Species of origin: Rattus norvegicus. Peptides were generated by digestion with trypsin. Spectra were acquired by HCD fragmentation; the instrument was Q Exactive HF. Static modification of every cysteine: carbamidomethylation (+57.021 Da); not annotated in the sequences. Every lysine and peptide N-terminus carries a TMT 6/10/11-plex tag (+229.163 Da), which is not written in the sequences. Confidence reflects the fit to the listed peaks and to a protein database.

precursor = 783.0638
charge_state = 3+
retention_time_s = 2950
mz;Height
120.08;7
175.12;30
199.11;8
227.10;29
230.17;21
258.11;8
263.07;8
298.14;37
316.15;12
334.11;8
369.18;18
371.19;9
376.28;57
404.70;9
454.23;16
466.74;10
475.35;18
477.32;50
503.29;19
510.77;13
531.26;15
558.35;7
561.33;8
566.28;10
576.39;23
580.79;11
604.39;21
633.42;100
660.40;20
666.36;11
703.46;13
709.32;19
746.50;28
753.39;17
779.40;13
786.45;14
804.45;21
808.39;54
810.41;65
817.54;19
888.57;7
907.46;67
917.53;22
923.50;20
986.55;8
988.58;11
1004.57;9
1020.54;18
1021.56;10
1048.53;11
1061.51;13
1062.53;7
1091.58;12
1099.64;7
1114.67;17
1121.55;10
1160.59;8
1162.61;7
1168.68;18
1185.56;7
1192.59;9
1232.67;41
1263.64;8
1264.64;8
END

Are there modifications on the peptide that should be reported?
Yes. The peptide carries the following: oxidation on M11.

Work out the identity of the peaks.
y1 +R = 175.12 | y5 = 503.29 | y6 +Y = 666.36 | y7 +S = 753.39 | y8 +G = 810.41 | y9 +L = 923.50 | y11 +DM[Oxidation] = 1185.56 | b4 = 709.32 | b5 +V = 808.39 | b6 +V = 907.46 | b7 +I = 1020.54 | b8 +A = 1091.58 | b9 +A = 1162.61 | y11-CH4SO = 1121.55 | y12-CH4SO = 1192.59 | y13-CH4SO = 1263.64 | int. AAD = 258.11 | int. ADM[Oxidation] = 334.11 | int. IAAD = 371.19 | imm. F = 120.08 | cleaved tag = 230.17 | y13-CH4SO isotope = 1264.64

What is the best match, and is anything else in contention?
FDCGVVIAADM[Oxidation]LGSYGSLAR
Confidence: confident
Other contenders: none

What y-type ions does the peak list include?
y1, y5, y6, y7, y8, y9 and y11.

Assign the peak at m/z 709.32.
At m/z 709.32 the ion is b4, which denotes the first 4 residues (FDCG), charge 1+.